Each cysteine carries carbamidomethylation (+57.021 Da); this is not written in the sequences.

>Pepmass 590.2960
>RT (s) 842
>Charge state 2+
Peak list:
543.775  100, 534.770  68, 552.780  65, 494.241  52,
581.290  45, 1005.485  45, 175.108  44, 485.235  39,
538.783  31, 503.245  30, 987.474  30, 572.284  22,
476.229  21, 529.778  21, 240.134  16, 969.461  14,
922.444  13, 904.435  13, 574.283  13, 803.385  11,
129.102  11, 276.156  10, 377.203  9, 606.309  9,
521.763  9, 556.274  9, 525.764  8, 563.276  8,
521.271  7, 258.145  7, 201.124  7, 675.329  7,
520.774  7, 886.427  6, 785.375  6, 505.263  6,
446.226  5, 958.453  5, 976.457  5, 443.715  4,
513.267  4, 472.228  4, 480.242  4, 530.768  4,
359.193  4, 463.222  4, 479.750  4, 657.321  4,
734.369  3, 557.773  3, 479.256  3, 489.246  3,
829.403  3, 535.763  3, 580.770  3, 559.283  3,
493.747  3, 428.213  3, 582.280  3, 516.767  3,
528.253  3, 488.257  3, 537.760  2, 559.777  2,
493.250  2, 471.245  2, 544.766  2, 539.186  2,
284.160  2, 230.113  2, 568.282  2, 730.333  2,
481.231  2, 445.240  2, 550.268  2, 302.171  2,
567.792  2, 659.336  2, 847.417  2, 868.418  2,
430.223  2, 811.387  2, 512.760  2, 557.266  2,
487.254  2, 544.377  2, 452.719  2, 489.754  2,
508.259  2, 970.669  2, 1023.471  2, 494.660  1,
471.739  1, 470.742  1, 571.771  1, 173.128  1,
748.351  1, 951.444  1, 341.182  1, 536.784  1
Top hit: EKTSGATQTTVG
Match confidence: very high, 99%
Next best: none close
Molecular formula: C47H82N14O21
Calculated mass: 1178.5779 Da
Intensity explained: 65%
Cleavages seen: 10 of 11
Order taken from the database: E1-K2
Annotation:
ion	m/z
y2	175.108
y3	276.156
y4	377.203
y5	505.263
y6	606.309
y8	734.369
y10	922.444
b2	258.145
b3	359.193
b4	446.226
b5	503.245
b6	574.283
b7	675.329
b8	803.385
b9	904.435
b9 2+	452.719
b10	1005.485
b11 2+	552.780
y5-H2O	487.254
y7-H2O	659.336
y11-H2O 2+	516.767
b2-H2O	240.134
b3-H2O	341.182
b4-H2O	428.213
b5-H2O	485.235
b6-H2O	556.274
b7-H2O	657.321
b8-H2O	785.375
b9-H2O	886.427
b9-H2O 2+	443.715
b10-H2O	987.474
b10-H2O 2+	494.241
b11-H2O 2+	543.775
precursor-H2O 2+	581.290
internal TV-CO	173.128
internal TV	201.124
internal TQ	230.113
internal TTV-H2O	284.160
internal TTV	302.171

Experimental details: Recorded for this sample: run type: standard. Fragmentation technique: HCD. The sample consists of synthetic peptides.